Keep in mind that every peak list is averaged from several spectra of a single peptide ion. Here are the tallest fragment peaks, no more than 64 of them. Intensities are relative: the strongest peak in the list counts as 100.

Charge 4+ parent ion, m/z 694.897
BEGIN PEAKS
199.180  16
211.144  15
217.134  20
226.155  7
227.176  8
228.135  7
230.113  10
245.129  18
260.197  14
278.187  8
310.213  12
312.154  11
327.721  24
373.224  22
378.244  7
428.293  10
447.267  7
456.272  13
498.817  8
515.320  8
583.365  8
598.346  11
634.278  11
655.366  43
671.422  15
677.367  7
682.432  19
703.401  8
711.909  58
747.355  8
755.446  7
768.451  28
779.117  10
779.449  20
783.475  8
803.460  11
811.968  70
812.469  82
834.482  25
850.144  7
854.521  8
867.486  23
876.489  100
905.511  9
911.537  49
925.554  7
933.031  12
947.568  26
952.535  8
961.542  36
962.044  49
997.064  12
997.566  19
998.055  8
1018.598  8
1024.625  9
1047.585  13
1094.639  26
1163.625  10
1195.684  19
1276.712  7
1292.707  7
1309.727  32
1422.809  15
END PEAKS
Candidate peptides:
1. PFKPLVTAGIESLLN[+0.9840]TFLYRSPALK, very strong
Calculated mass: 2775.5575 Da; Share of listed intensity explained: 48%; Bonds covered: 17 of 24; From protein: Ubiquinone biosynthesis accessory factor UbiJ (ubiJ, P0ADP7); Organism: Escherichia coli; Residues whose order the peaks leave open: P1-F2, P4-L5, S12-N15, P22-A23, L24-K25
Assigned peaks:
m/z 260.197: y2
m/z 428.293: y4
m/z 515.320: y5
m/z 671.422: y6
m/z 834.482: y7
m/z 947.568: y8
m/z 1094.639: y9
m/z 1195.684: y10
m/z 598.346: y10²⁺
m/z 812.469: y14²⁺
m/z 962.044: y17²⁺
m/z 997.566: y18²⁺
m/z 245.129: b2
m/z 373.224: b3
m/z 583.365: b5
m/z 682.432: b6
m/z 783.475: b7
m/z 854.521: b8
m/z 911.537: b9
m/z 456.272: b9²⁺
m/z 1024.625: b10
m/z 1292.707: y11-H2O
m/z 703.401: y12-H2O²⁺
m/z 803.460: y14-H2O²⁺
m/z 447.267: b9-H2O²⁺
m/z 217.134: a2
m/z 199.180: internal LL-CO
m/z 211.144: internal PL
m/z 226.155: internal KP
m/z 227.176: internal LL
m/z 230.113: internal TAG
m/z 310.213: internal PLV
m/z 998.055: y18²⁺ 13C

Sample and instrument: Biological source: Escherichia coli. Fragmentation mode: HCD.